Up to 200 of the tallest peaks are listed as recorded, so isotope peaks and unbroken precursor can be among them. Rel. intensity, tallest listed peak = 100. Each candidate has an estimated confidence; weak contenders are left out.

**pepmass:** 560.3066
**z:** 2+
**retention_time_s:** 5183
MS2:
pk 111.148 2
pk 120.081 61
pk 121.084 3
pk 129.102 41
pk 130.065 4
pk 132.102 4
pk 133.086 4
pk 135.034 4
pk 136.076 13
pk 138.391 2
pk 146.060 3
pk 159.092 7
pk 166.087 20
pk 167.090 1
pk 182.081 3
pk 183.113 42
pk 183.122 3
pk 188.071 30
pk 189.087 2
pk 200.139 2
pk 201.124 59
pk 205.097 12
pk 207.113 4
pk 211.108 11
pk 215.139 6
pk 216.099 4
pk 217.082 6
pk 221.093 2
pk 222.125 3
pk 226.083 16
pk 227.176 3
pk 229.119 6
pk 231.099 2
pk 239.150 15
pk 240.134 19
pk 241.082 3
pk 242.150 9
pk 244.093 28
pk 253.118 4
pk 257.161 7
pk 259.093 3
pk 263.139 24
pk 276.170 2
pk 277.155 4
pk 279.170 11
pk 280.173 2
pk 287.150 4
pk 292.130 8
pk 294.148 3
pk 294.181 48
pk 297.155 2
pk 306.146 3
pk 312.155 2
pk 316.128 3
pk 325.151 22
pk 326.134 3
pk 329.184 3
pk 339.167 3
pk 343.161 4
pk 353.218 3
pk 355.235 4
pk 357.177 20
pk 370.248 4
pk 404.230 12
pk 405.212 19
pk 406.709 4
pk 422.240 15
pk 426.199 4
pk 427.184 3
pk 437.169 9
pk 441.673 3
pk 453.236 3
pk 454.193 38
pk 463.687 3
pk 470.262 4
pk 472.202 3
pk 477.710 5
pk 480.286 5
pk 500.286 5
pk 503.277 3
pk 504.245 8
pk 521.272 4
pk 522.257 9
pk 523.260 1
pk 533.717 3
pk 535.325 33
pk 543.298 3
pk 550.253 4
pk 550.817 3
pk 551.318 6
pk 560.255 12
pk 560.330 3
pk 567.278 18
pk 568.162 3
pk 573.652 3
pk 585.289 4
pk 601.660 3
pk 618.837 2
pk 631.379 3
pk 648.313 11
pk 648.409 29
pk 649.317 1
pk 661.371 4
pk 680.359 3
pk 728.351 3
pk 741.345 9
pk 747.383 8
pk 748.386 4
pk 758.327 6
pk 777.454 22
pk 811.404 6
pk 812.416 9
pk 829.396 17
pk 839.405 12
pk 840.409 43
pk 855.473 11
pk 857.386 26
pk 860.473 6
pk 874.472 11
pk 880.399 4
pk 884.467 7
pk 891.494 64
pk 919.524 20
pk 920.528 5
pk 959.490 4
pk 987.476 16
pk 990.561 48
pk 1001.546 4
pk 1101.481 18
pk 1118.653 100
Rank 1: EVNELLQKF
Certainty: very strong
PTMs: none
Elemental formula: C51H82N12O16
Share of listed intensity explained: 42%
Backbone bonds with an ion: 8 of 8
Source protein: Ankycorbin (RAI14, Q9P0K7)
Species: Homo sapiens
Precursor neutral mass: 1118.599 Da
Annotation: 891.494 [y7]; 120.081 [F immonium]; 201.124 [a2]; 294.181 [y2]; 990.561 [y8]; 454.193 [b4-H2O]; 535.325 [y4]; 648.409 [y5]; 777.454 [y6]; 325.151 [b3-H2O]; 357.177 [int NEL]; 166.087 [y1]; 405.212 [y3-NH3]; 567.278 [b5-H2O]; 422.240 [y3]; 404.230 [y3-H2O]; 874.472 [y7-NH3]; 211.108 [b2-H2O]; 229.119 [b2]; 370.248 [int LQK]; 585.289 [b5]; 277.155 [y2-NH3]; 355.235 [int LLQ]; 470.262 [int NELL]; 343.161 [b3]; 339.167 [int NEL-H2O]; 121.084 [F immonium 13C]; 631.379 [y5-NH3]; 326.134 [b3-NH3]; 680.359 [b6-H2O]; 472.202 [b4]; 276.170 [y2-H2O]; 167.090 [y1 13C]

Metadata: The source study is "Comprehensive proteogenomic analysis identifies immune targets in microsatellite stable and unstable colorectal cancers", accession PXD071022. The sample comes from Homo sapiens. Conditions of this sample: material: primary tumor tissue (large intestine); clinical group: colorectal adenocarcinoma; extract: HLA class I peptides (W6/32 immunoprecipitation). Protease treatment was omitted before the peptides were measured. The instrument used was Orbitrap Ascend.